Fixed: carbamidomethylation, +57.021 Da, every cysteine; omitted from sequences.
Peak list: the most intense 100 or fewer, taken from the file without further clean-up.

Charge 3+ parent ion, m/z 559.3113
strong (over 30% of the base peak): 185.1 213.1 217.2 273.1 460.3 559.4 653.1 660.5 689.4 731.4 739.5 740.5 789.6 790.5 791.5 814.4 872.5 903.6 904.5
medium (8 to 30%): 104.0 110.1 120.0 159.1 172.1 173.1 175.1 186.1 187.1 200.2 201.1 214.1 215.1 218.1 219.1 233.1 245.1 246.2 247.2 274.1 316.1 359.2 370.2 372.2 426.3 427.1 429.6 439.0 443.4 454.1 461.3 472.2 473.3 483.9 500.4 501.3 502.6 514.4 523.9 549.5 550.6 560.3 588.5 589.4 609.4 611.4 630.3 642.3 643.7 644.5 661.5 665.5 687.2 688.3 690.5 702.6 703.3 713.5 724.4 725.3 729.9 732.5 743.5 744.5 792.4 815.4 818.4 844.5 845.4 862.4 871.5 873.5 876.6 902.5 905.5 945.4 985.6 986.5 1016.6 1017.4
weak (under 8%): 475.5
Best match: ATEGATVTLQCKLRK
Estimated confidence: 0.85
PTMs: only the fixed ones
Formula: C70H126N22O23S
Monoisotopic mass: 1674.9087 Da
Precursor mass error: +2.0 ppm
Backbone bonds with an ion: 5 of 14
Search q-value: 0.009
Observed mass: 1674.912 Da
Order not fixed by the main ion series: A1-T2, E3-G4, A5-V7, Q10-K15
Identified fragments: {"814.4": "y(6)-H2O", "731.4": "b(8)", "523.9": "y(8)^2", "359.2": "b(4)", "945.4": "y(7)", "173.1": "b(2)", "630.3": "b(7)", "815.4": "y(6)-H2O+i", "473.3": "y(7)^2", "844.5": "b(9)", "732.5": "b(8)+i"}

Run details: This sample is of Homo sapiens origin. Enzymatic digestion was performed using trypsin. Fragmentation by HCD; spectra measured on Orbitrap Eclipse. Low-resolution MS/MS; allow 0.5 m/z on fragment masses.